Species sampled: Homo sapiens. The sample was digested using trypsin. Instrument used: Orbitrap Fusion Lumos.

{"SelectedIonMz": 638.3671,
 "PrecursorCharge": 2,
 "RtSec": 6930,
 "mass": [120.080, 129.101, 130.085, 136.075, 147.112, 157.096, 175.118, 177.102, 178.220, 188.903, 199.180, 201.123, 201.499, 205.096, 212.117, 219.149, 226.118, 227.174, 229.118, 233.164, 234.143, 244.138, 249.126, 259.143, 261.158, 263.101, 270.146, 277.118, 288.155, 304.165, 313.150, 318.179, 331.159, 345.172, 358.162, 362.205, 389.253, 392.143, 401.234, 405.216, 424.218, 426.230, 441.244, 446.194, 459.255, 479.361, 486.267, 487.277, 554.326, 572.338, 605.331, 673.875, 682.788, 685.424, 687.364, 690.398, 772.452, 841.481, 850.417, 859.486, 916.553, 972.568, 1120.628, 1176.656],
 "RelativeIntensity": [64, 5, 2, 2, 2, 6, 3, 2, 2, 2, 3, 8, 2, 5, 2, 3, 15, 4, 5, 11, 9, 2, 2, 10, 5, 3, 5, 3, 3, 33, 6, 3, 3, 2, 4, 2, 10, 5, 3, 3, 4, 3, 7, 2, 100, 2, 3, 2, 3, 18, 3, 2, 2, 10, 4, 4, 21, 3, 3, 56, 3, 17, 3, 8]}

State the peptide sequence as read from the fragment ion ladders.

The precursor at m/z 638.3671, charge 2+, has a neutral mass of 1274.720 Da.

The y series goes from the C-terminus, and its starting value is water plus a proton (19.018):
y1 147.112: +128.094 = K
y2 234.143: +87.031 = S
y3 362.205: +128.062 = Q
y4 459.255: +97.050 = P
y5 572.338: +113.083 = L/I
y6 685.424: +113.086 = L/I
y7 772.452: +87.028 = S
y8 859.486: +87.034 = S
y9 972.568: +113.082 = L/I
y11 1176.656: +204.088 = a gap that could be F + G
The whole peptide (MH+) lies 99.07 above the last y ion, matching V

b series, read from the N-terminus, starting from a proton (1.007):
b(n) 157.096: +156.089 = a gap that could be R, or G + V
b(n) 304.165: +147.069 = F

Between the cleavages of b 157.096 and y 1176.656, by the precursor mass: 57.02 = G

The matching peptide is VGFLSSLLPQSK; 1274.723 Da is its calculated mass. Telling L from I takes more than these masses.

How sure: 0.99
What each peak is: 120.08 (immonium F), 129.10 (a2), 130.09 (y1-NH3), 147.11 (y1), 157.10 (b2), 177.10 (int GF-CO), 199.18 (int LL-CO), 201.12 (int LS), 205.10 (int GF), 226.12 (int PQ), 227.17 (int LL), 233.16 (int FL-CO), 234.14 (y2), 261.16 (int FL), 270.15 (int LSS-H2O), 288.16 (int LSS), 304.17 (b3), 313.15 (int PQS), 318.18 (int GFL), 345.17 (y3-NH3), 362.21 (y3), 426.23 (int LPQS), 441.24 (y4-H2O), 459.26 (y4), 486.27 (b5-H2O), 554.33 (y5-H2O), 572.34 (y5), 685.42 (y6), 772.45 (y7), 841.48 (y8-H2O), 859.49 (y8), 972.57 (y9), 1176.66 (y11)